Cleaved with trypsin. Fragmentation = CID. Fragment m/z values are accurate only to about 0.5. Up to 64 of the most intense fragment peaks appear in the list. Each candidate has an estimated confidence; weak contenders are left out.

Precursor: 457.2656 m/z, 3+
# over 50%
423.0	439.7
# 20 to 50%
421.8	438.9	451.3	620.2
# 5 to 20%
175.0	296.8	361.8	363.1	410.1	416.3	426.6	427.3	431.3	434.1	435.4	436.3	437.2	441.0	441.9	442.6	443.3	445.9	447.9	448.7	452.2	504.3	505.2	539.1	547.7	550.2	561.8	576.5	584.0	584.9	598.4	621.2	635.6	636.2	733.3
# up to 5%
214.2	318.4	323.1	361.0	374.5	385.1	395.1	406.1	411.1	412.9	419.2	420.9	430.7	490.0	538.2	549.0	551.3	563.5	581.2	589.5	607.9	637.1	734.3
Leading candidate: [Carbamidomethyl]-GRRPILWASTR
Posterior probability: 0.65
Competing matches: anything else - 0.35
Observed mass: 1368.775 Da
Assigned peaks: 175.0 (y1), 363.1 (y3), 434.1 (y4), 451.3 (precursor-H2O(3+)), 504.3 (b8(2+)), 547.7 (b9(2+)), 598.4 (b10(2+)), 620.2 (y5), 621.2 (y5+i), 733.3 (y6), 734.3 (y6+i)